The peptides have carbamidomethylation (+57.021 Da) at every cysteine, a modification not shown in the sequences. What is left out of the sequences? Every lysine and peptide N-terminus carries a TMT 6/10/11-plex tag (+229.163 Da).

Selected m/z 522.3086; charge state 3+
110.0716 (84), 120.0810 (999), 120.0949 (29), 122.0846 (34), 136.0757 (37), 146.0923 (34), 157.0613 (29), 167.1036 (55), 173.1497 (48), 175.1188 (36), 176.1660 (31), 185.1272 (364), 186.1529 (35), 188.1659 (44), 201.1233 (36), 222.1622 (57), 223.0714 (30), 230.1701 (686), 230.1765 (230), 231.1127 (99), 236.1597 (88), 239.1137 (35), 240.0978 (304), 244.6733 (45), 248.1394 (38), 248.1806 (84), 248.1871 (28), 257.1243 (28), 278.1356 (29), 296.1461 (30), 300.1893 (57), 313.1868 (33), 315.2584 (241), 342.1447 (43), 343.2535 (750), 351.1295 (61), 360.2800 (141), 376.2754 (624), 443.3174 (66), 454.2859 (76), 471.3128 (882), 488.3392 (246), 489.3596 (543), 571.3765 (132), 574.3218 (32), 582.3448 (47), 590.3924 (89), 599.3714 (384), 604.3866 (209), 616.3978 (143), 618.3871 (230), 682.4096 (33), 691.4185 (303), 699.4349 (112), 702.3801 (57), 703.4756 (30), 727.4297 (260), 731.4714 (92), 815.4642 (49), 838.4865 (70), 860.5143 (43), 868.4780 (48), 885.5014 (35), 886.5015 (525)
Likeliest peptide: IQQQFSDLK
ID confidence: 0.99
Modifications: only the fixed ones | Calculated monoisotopic mass: 1563.9026 Da | Precursor mass error: +0.9 ppm | Explained intensity: 62% | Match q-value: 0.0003 | From protein: Pre-mRNA-processing factor 6 (PRPF6, O94906) | Protein's organism: Homo sapiens | Observed mass: 1563.904 Da
Fragment ions:
F immonium: 120.0810
intact tag: 230.1701
QQ internal: 257.1243
a1: 315.2584
b1: 343.2535
y1: 376.2754
a2: 443.3174
b2-NH3: 454.2859
b2: 471.3128
y2: 489.3596
a3: 571.3765
b3-NH3: 582.3448
b3: 599.3714
y3: 604.3866
y4: 691.4185
a4: 699.4349
b4: 727.4297
y5: 838.4865

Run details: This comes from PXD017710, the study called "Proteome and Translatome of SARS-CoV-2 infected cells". The sample comes from Homo sapiens. Conditions of this sample: run type: fraction series; material: cells; fraction: 5. Cleavage enzyme: trypsin. Setup: Q Exactive HF, HCD.